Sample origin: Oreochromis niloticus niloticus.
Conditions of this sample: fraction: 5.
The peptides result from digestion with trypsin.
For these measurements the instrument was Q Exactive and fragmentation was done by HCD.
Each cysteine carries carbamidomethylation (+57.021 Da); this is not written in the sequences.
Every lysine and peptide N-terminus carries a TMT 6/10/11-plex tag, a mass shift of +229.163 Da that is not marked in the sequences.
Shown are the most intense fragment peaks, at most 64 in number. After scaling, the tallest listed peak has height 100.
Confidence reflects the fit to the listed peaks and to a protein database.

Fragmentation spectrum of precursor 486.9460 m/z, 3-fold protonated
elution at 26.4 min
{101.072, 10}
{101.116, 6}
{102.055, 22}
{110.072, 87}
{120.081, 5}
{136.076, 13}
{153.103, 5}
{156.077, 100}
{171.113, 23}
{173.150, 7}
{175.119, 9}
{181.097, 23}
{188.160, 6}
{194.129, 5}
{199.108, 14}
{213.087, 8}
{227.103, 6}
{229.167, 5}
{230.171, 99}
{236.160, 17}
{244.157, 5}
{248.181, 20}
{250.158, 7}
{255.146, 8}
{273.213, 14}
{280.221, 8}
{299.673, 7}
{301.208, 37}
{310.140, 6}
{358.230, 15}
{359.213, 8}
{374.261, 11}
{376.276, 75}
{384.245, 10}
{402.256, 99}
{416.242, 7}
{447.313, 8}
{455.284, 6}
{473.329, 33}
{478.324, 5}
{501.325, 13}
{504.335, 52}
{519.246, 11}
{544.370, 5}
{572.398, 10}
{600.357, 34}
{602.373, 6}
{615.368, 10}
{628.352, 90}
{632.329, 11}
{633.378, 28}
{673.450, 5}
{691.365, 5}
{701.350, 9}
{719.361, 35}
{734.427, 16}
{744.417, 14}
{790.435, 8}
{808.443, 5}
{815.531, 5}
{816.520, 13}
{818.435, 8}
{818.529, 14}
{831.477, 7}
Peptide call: ATPEPTEQK, probability 99%
Modified residues: only the fixed ones | Chemical formula: C58[13C]8H109N13[15N]2O21 | Precursor mass error: +2.1 ppm | Share of listed intensity explained: 50% | Protein match: Eukaryotic translation initiation factor 4 gamma, 1a (EIF4G1, A0A669DQA1) | Precursor neutral mass: 1457.816 Da | Order not shown by the fragments: P3-E4
Peak labels:
ion	m/z
tag ion	230.17
b2	402.26
b4	628.35
y1	376.28
y2	504.34
b1	301.21
a4	600.36
y3	633.38
E immonium	102.06
y4	734.43
a1	273.21
a2	374.26
Q immonium	101.07
y3-H2O	615.37
b2-H2O	384.25
y5 2+	416.24
y5	831.48
b6-H2O	808.44
y2-NH3 2+	244.16